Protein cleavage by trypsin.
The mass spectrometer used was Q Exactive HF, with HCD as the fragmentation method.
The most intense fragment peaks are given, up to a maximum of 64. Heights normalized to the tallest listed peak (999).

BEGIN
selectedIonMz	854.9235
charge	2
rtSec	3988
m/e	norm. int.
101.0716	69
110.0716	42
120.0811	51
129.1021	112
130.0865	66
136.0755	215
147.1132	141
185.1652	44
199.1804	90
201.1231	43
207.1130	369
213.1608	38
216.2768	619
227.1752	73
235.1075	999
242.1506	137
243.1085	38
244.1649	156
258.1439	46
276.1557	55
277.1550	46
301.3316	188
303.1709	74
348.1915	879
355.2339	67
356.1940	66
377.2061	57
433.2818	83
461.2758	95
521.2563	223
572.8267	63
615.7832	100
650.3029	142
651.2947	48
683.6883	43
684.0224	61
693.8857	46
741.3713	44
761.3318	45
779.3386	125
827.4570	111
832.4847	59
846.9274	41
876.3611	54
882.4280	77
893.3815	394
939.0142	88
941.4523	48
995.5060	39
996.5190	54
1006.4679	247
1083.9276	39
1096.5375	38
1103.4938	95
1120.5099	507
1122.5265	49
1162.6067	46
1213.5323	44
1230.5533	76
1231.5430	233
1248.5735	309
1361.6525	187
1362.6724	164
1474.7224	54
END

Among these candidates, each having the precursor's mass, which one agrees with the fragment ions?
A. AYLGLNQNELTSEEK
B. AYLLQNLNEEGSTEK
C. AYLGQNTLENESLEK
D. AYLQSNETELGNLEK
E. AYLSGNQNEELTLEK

B fits best. How many b and y ions does each candidate match? 6 for A, 15 for B, 6 for C, 6 for D and 6 for E.

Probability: 0.99
Identified fragments: 101.0716 is imm(Q) | 129.1021 is y1-H2O | 130.0865 is y1-NH3 | 136.0755 is imm(Y) | 147.1132 is y1 | 199.1804 is LL-CO internal | 207.1130 is a2 | 227.1752 is LL internal | 235.1075 is b2 | 242.1506 is LQ internal | 243.1085 is QN internal | 258.1439 is y2-H2O | 276.1557 is y2 | 277.1550 is YL internal | 348.1915 is b3 | 355.2339 is LLQ internal | 356.1940 is LQN internal | 377.2061 is y3 | 433.2818 is a4 | 461.2758 is b4 | 521.2563 is y5 | 615.7832 is y11-H2O++ | 650.3029 is y6 | 761.3318 is y7-H2O | 779.3386 is y7 | 876.3611 is y8-NH3 | 893.3815 is y8 | 1006.4679 is y9 | 1103.4938 is y10-NH3 | 1120.5099 is y10 | 1230.5533 is y11-H2O | 1231.5430 is y11-NH3 | 1248.5735 is y11 | 1361.6525 is y12 | 1474.7224 is y13